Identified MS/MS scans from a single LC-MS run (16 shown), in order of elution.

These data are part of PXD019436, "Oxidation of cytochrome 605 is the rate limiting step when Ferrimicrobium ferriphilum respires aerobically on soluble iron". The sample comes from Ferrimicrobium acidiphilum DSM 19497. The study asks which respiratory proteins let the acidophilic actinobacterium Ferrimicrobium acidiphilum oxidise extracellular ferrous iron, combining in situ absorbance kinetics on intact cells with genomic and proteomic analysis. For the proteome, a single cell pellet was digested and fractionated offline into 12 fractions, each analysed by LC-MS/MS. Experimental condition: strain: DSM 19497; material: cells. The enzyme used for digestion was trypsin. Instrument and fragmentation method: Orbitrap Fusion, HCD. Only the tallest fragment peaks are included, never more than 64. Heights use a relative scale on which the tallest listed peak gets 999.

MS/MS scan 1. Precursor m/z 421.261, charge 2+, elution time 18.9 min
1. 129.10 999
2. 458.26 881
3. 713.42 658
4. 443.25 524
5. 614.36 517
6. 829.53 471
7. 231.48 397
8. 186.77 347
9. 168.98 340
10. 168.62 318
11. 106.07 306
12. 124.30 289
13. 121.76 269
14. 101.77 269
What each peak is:
y4 458.26
y6 614.36
y7 713.42
y1-18 129.10
Peptide: KVGVPVDK (good)
Intensity explained: 46%
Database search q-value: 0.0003
Order not shown by the fragments: G3-V4, P5-K8

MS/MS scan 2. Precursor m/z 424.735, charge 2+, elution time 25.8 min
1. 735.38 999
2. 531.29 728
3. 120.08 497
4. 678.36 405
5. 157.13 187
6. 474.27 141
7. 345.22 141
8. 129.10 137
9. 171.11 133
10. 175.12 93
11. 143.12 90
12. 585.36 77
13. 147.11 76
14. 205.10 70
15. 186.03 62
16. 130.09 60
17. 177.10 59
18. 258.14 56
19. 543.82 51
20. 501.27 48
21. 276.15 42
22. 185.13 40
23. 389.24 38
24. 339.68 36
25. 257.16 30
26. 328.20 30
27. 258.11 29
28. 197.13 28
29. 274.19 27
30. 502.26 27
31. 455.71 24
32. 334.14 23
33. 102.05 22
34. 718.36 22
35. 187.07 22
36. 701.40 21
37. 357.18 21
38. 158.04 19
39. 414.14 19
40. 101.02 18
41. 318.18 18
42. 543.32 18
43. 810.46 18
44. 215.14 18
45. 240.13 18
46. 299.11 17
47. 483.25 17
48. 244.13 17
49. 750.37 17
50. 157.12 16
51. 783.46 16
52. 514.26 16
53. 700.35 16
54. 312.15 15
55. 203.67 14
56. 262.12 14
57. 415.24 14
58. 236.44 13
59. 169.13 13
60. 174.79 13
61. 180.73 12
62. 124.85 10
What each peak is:
y1 175.12
y2 274.19
y3 345.22
y4 474.27
y5 531.29
y6 678.36
y6^2+ 339.68
y7 735.38
b2 171.11
b3 318.18
y2-17 257.16
y3-17 328.20
y5-17 514.26
y7-17 718.36
a2 143.12
int. GF-28 177.10
int. GE 187.07
int. GF 205.10
int. GEA 258.11
int. GFG 262.12
int. FGE 334.14
int. GEAV 357.18
Imm-E 102.05
Imm-F 120.08
Peptide: LGFGEAVR (firm)
Intensity explained: 74%
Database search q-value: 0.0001
Order not shown by the fragments: none

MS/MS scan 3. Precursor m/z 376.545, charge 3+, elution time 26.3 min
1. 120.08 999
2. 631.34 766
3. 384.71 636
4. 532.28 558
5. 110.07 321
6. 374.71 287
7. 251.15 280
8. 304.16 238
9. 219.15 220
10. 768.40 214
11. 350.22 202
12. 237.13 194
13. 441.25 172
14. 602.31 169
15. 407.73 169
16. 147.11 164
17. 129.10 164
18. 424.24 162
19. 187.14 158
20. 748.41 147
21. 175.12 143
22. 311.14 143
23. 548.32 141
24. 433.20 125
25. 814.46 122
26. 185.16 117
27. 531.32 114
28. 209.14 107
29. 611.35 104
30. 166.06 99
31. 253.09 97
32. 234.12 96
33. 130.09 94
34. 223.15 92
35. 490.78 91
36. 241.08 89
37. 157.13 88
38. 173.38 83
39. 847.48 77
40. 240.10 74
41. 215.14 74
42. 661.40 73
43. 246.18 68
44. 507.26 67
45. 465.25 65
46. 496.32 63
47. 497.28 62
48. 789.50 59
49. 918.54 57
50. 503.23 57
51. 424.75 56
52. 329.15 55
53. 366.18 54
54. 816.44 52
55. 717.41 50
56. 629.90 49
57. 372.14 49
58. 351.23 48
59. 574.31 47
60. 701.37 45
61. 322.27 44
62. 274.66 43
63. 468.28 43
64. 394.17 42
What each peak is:
y1 175.12
y2 304.16
y3 433.20
y4 532.28
y5 631.34
y6 768.40
y6^2+ 384.71
y7^2+ 441.25
y8^2+ 490.78
b4 497.28
a2 219.15
int. HV-28 209.14
int. LH-28 223.15
int. HV 237.13
int. LH 251.15
int. VLH 350.22
Imm-H 110.07
Imm-F 120.08
Peptide: FVLHVVEER (firm)
Intensity explained: 56%
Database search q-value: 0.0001
Order not shown by the fragments: none
Looks chimeric with: QEALTLVHDHLVK, 4+, precursor 376.46. Ions: y1 147.11, y2 246.18, b3 329.15, y4 496.32, y5 611.35, y6 748.41, y7 847.48

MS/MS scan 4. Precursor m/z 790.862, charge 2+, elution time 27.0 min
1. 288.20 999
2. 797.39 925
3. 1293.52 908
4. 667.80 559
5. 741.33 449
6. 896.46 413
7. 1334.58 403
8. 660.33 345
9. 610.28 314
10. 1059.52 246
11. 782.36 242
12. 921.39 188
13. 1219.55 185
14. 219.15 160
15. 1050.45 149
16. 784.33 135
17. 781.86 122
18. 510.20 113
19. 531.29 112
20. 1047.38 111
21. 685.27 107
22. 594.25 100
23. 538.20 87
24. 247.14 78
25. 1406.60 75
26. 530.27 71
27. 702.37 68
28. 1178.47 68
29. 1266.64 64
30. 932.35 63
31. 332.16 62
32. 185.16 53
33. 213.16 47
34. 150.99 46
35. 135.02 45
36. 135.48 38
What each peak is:
y2 288.20
y4 531.29
y5 660.33
y6 797.39
y7 896.46
y8 1059.52
y8^2+ 530.27
y9 1219.55
y9^2+ 610.28
y10 1334.58
y10^2+ 667.80
y11^2+ 741.33
b2 247.14
b5 685.27
b6 784.33
b7 921.39
b8 1050.45
b9 1178.47
b10 1293.52
b11 1406.60
a2 219.15
precursor-18^2+ 781.86
precursor-17^2+ 782.36
int. HEQD 510.20
int. DC(cam)YV 538.20
Peptide: VFDC(cam)YVHEQDLR (firm)
Intensity explained: 91%
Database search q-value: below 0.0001
Order not shown by the fragments: none

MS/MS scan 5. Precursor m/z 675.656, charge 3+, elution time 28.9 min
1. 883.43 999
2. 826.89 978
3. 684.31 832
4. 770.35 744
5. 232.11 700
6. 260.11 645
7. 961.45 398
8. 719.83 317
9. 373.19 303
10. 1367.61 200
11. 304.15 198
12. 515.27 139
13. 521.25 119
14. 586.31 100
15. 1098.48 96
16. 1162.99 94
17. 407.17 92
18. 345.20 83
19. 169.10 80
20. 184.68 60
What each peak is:
y4 521.25
y8 961.45
y12 1367.61
y12^2+ 684.31
y13^2+ 719.83
y14^2+ 770.35
y15^2+ 826.89
y16^2+ 883.43
b2 260.11
b3 373.19
a2 232.11
a3 345.20
int. AP 169.10
int. PGDH 407.17
Peptide: C(cam)VIITAPGDHPDIDC(cam)VSR (good)
Intensity explained: 90%
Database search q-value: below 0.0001
Order not shown by the fragments: C1-V2, P7-H10, P11-D14, C15-R18

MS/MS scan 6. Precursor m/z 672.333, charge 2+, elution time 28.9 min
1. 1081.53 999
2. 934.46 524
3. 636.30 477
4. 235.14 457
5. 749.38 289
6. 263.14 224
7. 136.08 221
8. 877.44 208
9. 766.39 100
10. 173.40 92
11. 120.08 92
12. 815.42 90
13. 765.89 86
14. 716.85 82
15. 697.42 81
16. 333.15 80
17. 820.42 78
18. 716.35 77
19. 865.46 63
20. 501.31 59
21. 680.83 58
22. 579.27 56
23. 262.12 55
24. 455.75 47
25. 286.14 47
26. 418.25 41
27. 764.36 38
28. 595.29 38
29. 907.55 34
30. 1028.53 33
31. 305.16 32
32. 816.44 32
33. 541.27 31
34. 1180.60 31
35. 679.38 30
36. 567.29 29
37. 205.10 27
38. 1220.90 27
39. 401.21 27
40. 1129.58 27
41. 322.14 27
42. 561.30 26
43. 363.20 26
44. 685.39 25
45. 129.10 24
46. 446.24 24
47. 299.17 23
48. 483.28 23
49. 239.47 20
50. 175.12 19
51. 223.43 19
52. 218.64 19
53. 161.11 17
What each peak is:
y1 175.12
y3 363.20
y5 579.27
y6 636.30
y7 749.38
y8 820.42
y9 877.44
y10 934.46
y11 1081.53
y11^2+ 541.27
y12 1180.60
b2 263.14
b6 595.29
a2 235.14
a6 567.29
int. FG 205.10
int. FGG 262.12
int. GGAI 299.17
int. FGGA 333.15
Imm-F 120.08
Imm-Y 136.08
Peptide: YVFGGAIGSETSR (firm)
Intensity explained: 74%
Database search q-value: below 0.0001
Order not shown by the fragments: S9-E10, T11-S12

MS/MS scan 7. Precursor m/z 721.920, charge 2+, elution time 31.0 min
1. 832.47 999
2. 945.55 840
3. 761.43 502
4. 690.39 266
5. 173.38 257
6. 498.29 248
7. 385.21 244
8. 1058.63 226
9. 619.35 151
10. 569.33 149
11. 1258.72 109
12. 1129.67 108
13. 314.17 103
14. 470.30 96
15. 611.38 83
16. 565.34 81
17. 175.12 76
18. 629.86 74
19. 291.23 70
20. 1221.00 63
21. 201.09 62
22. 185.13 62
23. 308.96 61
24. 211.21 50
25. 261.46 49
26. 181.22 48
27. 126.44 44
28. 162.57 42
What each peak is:
y1 175.12
y5 619.35
y6 690.39
y7 761.43
y8 832.47
y9 945.55
y10 1058.63
y11 1129.67
y11^2+ 565.34
y12 1258.72
y12^2+ 629.86
b2 185.13
b3 314.17
b4 385.21
b5 498.29
b6 611.38
a5 470.30
int. AE 201.09
Peptide: LAEALLAAATNTKR (firm)
Intensity explained: 84%
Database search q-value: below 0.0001
Order not shown by the fragments: L1-A2, T10-K13

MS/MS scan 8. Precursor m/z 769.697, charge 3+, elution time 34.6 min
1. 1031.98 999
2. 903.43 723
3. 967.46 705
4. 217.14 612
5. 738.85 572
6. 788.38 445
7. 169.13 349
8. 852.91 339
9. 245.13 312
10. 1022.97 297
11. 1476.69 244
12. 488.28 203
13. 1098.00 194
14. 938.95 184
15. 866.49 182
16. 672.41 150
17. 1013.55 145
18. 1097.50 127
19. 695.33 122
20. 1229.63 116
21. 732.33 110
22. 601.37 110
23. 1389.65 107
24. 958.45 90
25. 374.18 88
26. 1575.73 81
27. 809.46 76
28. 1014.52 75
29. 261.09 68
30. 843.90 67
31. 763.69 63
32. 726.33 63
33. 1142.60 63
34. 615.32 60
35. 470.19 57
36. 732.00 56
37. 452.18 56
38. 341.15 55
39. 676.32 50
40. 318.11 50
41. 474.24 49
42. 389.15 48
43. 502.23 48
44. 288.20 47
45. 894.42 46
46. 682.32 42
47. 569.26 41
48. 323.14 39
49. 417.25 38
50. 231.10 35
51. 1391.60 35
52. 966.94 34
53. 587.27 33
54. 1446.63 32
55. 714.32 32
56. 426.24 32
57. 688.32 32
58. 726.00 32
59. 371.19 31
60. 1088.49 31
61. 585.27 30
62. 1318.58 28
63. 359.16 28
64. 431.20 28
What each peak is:
y2 288.20
y3 417.25
y4 488.28
y5 601.37
y6 672.41
y7 809.46
y8 866.49
y9 1013.55
y10 1142.60
y11 1229.63
y11^2+ 615.32
y12 1389.65
y12^2+ 695.33
y13 1476.69
y13^2+ 738.85
y14^2+ 788.38
y15^2+ 852.91
y16^2+ 903.43
y17^2+ 938.95
y18^2+ 967.46
y19^2+ 1031.98
y19^3+ 688.32
y20^2+ 1097.50
y20^3+ 732.00
b2 245.13
b3 374.18
b4 431.20
b5 502.23
b20^2+ 1088.49
y15-18^2+ 843.90
y16-18^2+ 894.42
y18-18^2+ 958.45
y19-18^2+ 1022.97
b6-18 585.27
b7-18 714.32
a2 217.14
a5 474.24
precursor-18^3+ 763.69
int. TE 231.10
int. ME 261.09
int. MEG 318.11
int. EGAT 359.16
int. MEGA 389.15
y20^3+ iso1 732.33
y20^2+ iso1 1098.00
Peptide: LMEGATEVSC(cam)SEFGHAIAERI (firm)
Intensity explained: 88%
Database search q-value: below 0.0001
Order not shown by the fragments: none

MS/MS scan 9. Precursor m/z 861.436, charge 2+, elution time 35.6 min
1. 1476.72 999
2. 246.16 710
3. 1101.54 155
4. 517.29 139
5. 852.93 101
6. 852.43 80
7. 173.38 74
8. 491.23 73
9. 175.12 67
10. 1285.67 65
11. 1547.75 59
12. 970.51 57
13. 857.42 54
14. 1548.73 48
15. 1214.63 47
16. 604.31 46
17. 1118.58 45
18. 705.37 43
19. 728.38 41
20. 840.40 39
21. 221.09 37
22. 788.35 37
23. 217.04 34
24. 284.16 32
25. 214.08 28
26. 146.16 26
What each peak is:
y1 175.12
y2 246.16
y4 517.29
y9 1118.58
b2 221.09
b5 491.23
b6 604.31
b13 1476.72
b14 1547.75
y7-17 857.42
y8-17 970.51
y9-17 1101.54
y10-17 1214.63
y11-17 1285.67
precursor-18^2+ 852.43
precursor-17^2+ 852.93
Peptide: GYAQAIMIELDRDAR (good)
Intensity explained: 87%
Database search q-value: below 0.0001
Order not shown by the fragments: G1-Y2, A3-A5, M7-D11, R12-D13

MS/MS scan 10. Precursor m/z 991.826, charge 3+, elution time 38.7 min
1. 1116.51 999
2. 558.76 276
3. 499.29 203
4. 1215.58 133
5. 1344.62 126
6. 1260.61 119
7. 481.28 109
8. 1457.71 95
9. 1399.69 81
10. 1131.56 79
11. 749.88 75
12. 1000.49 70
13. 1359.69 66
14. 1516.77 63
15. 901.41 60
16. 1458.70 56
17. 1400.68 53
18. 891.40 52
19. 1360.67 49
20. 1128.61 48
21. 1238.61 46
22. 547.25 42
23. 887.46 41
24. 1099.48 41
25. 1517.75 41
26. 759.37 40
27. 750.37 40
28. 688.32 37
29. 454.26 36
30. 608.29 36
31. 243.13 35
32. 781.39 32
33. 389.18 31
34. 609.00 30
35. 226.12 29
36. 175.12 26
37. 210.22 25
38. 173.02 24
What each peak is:
y1 175.12
y6^2+ 389.18
y7 891.40
y9 1116.51
y9^2+ 558.76
y10 1215.58
y10^2+ 608.29
y11 1344.62
y12 1457.71
b6 499.29
b9 887.46
b16 1516.77
y9-17 1099.48
b6-18 481.28
b15-18 1399.69
b15-17 1400.68
int. PQ 226.12
int. IE 243.13
Peptide: LASAGVPYQLADSGSVIEVPQNMVDQER (good)
Intensity explained: 71%
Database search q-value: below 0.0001
Order not shown by the fragments: L1-V6, P7-Q9, L10-V16, P20-Q21, M23-E27

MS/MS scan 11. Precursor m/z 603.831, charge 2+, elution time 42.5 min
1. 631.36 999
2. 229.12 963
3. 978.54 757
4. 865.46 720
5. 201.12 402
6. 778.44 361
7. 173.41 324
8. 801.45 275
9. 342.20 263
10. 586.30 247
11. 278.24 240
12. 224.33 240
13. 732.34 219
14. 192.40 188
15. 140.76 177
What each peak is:
y5 631.36
y6 778.44
y7 865.46
y8 978.54
b2 229.12
b3 342.20
a2 201.12
Peptide: VELSFPM(ox)VIR (good)
Intensity explained: 70%
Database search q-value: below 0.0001
Order not shown by the fragments: V1-E2, P6-R10

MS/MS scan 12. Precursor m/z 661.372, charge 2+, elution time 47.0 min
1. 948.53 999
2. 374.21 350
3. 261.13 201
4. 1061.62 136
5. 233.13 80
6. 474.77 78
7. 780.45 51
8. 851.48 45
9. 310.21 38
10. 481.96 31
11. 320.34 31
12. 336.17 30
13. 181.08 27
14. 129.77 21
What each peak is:
y6 780.45
y7 851.48
y8 948.53
y8^2+ 474.77
y9 1061.62
b2 261.13
b3 374.21
b3-64 310.21
a2 233.13
Peptide: M(ox)LLPALMTLFR (good)
Intensity explained: 93%
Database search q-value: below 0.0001
Order not shown by the fragments: M1-L2, L6-R11

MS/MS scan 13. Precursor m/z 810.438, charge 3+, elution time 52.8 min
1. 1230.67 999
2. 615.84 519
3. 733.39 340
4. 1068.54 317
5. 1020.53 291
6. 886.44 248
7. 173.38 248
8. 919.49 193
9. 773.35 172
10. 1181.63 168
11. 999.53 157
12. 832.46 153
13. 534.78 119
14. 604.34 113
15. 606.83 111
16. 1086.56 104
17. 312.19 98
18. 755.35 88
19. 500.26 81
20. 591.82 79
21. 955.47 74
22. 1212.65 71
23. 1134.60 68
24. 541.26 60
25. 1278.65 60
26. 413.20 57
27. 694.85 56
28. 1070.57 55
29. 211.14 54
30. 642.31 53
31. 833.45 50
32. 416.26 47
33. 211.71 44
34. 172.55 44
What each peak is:
y3 416.26
y5 604.34
y6 733.39
y7 832.46
y8 919.49
y9 1020.53
y11 1230.67
y11^2+ 615.84
b4 413.20
b6 541.26
b7 642.31
b8 773.35
b9 886.44
b10 999.53
b11 1086.56
y11-18 1212.65
y11-18^2+ 606.83
b8-18 755.35
b11-18 1068.54
b12-18 1181.63
int. IP 211.14
int. PLT 312.19
Peptide: DPSLGATMILSIPLTSVESTLQR (firm)
Intensity explained: 82%
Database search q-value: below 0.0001
Order not shown by the fragments: D1-L4, G5-A6, P13-L14, S19-T20, L21-R23

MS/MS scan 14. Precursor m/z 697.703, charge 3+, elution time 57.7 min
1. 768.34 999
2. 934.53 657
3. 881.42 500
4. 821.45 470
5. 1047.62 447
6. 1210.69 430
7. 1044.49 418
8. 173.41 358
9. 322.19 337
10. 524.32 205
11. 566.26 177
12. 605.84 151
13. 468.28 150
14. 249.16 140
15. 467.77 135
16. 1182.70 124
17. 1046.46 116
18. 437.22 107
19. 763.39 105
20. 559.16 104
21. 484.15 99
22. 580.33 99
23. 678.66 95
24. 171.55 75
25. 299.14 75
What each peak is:
y2 322.19
y3 437.22
y4 566.26
y6 768.34
y7 881.42
y8 1044.49
b7 821.45
b8 934.53
b8^2+ 467.77
b9 1047.62
b9^2+ 524.32
b10 1210.69
b10^2+ 605.84
a10 1182.70
b8^2+ iso1 468.28
Peptide: LPRPVEELLYIAMEDFR (firm)
Intensity explained: 81%
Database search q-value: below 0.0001
Order not shown by the fragments: L1-E7, A12-M13, F16-R17

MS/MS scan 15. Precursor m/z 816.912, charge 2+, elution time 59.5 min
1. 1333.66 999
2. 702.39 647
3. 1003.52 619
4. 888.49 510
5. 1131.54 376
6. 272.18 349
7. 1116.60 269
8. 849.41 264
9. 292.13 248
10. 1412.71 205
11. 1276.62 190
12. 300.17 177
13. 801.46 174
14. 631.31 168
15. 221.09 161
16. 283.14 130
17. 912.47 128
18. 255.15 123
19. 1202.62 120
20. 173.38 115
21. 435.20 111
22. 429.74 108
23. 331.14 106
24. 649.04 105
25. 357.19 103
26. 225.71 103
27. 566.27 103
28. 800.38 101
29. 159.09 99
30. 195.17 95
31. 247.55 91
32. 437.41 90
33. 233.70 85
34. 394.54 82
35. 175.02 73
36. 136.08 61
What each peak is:
y7 702.39
y8 801.46
y9 888.49
y10 1003.52
y11 1116.60
y12 1276.62
y13 1333.66
b2 300.17
b3 357.19
a2 272.18
int. LGC(cam) 331.14
Imm-W 159.09
Peptide: WLGC(cam)IDSVGGQTLAR (firm)
Intensity explained: 57%
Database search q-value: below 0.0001
Order not shown by the fragments: W1-L2, G9-R15

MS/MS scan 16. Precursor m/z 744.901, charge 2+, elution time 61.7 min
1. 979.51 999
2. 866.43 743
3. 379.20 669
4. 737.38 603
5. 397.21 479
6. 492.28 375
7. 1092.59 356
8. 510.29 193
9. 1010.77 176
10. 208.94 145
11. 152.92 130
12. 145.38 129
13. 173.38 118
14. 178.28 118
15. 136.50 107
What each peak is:
y7 737.38
y8 866.43
y9 979.51
y10 1092.59
b4 397.21
b5 510.29
b4-18 379.20
b5-18 492.28
Peptide: (pyro)-QIATILEGFEASVK (good)
Intensity explained: 83%
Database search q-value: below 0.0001
Order not shown by the fragments: Q1-T4, G8-K14